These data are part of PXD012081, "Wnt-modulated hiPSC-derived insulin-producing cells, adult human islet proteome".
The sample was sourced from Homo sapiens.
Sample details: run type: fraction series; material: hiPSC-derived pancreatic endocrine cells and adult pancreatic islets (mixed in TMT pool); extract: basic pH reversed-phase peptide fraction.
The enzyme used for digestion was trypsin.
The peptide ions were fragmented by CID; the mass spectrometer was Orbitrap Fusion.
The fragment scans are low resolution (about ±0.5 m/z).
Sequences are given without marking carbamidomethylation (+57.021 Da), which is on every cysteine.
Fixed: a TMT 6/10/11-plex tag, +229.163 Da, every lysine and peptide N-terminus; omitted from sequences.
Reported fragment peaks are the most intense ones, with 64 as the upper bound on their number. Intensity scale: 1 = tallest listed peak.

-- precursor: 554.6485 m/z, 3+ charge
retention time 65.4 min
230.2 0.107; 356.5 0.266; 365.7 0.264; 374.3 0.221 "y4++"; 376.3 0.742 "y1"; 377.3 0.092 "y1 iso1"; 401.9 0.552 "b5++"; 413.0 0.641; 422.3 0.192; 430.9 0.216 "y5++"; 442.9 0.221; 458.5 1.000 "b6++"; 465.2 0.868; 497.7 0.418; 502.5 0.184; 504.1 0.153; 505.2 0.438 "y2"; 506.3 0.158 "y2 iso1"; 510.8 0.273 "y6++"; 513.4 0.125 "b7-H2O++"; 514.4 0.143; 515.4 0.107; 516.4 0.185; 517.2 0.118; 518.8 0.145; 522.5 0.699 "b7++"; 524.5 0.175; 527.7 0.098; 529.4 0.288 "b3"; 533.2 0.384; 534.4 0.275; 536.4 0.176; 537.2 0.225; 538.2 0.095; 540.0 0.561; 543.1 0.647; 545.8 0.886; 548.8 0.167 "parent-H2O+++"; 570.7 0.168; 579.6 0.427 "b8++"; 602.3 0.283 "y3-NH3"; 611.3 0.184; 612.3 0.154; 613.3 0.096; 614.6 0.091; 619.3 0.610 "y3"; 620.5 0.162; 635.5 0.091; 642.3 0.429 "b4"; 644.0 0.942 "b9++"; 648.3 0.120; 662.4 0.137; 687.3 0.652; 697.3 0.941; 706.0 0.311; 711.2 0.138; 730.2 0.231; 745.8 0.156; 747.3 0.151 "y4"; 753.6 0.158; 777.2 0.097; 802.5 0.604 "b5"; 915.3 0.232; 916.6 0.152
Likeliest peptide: EAVICLQNEK (confidence 99%)
Modifications: only the fixed ones; Calculated monoisotopic mass: 1660.9224 Da; Protein match: RB1-inducible coiled-coil protein 1 (RB1CC1, Q8TDY2); Precursor neutral mass: 1660.924 Da; Order not fixed by the main ion series: E1-V3